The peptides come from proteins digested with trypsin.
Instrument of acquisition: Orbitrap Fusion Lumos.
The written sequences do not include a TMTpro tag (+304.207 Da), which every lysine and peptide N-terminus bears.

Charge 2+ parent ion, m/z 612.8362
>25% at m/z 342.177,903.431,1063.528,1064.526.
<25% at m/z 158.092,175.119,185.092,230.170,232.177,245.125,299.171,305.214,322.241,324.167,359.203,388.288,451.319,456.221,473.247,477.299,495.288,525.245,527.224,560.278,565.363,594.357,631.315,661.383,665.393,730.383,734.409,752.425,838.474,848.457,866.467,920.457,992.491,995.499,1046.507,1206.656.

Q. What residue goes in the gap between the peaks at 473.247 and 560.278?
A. Measured gap 87.031 versus residue mass 87.032: a match to serine (S).

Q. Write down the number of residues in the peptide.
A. It has 8 residues.

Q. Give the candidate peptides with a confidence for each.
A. W(+3.99)VASNPSR
How sure: highly likely

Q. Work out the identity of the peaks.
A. y1-NH3 at 158.092 | y1 at 175.119 | y2-NH3 at 245.125 | cleaved tag at 305.214 | y3-NH3 at 342.177 | y3 at 359.203 | y4-NH3 at 456.221 | y4 at 473.247 | b1 at 495.288 | y5 at 560.278 | b2 at 594.357 | y6 at 631.315 | b3 at 665.393 | y7 at 730.383 | b4-H2O at 734.409 | b4 at 752.425 | a5 at 838.474 | b5-H2O at 848.457 | b5 at 866.467

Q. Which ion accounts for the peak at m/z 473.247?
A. Ion: y4. m/z: 473.247. Corresponds to the last 4 residues (NPSR), charge 1+.

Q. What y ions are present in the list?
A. y1, y3, y4, y5, y6 and y7.

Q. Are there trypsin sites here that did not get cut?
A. There are none.